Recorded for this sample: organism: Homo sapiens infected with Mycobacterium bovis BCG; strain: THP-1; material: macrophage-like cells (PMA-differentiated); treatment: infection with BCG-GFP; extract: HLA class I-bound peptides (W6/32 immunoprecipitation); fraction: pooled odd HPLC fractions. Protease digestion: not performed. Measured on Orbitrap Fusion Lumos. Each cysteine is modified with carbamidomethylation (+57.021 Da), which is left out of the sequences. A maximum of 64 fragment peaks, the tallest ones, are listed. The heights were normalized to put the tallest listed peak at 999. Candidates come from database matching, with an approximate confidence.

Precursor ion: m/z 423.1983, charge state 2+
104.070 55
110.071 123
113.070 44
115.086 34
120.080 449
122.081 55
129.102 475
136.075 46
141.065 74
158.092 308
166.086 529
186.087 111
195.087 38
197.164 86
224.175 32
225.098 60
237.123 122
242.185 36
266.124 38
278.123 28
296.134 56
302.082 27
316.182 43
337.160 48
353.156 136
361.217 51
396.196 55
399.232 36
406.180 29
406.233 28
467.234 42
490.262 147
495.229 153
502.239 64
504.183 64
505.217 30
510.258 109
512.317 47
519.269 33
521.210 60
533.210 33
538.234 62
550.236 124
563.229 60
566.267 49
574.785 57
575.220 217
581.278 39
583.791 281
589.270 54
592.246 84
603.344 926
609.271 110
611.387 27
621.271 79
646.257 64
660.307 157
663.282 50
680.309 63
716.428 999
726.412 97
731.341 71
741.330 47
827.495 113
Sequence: NAASHGAAF
Assignment confidence: high, 99%
Close rivals: n/a
Mods: none
Chemical formula: C36H52N12O12
Share of listed intensity explained: 35%
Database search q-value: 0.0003
Protein match: Glycerophosphocholine phosphodiesterase GPCPD1 (GPCPD1, Q9NPB8)
Precursor neutral mass: 844.382 Da
Order taken from the database: H5-G6
Ion assignments:
104.070 55 ?
110.071 123 imm H
113.070 44 ?
115.086 34 ?
120.080 449 imm F
122.081 55 ?
129.102 475 ?
136.075 46 ?
141.065 74 ?
158.092 308 a2
166.086 529 y1
186.087 111 b2
195.087 38 ?
197.164 86 ?
224.175 32 ?
225.098 60 ?
237.123 122 y2
242.185 36 ?
266.124 38 internal-HGA
278.123 28 ?
296.134 56 b7-H2O++
302.082 27 ?
316.182 43 ?
337.160 48 internal-HGAA
353.156 136 internal-ASHG
361.217 51 ?
396.196 55 ?
399.232 36 ?
406.180 29 ?
406.233 28 ?
467.234 42 ?
490.262 147 ?
495.229 153 ?
502.239 64 y5
504.183 64 ?
505.217 30 ?
510.258 109 ?
512.317 47 ?
519.269 33 ?
521.210 60 b6-NH3
533.210 33 ?
538.234 62 b6
550.236 124 ?
563.229 60 ?
566.267 49 ?
574.785 57 ?
575.220 217 ?
581.278 39 a7
583.791 281 ?
589.270 54 y6
592.246 84 b7-NH3
603.344 926 ?
609.271 110 b7
611.387 27 ?
621.271 79 ?
646.257 64 ?
660.307 157 y7
663.282 50 b8-NH3
680.309 63 b8
716.428 999 ?
726.412 97 ?
731.341 71 y8
741.330 47 ?
827.495 113 ?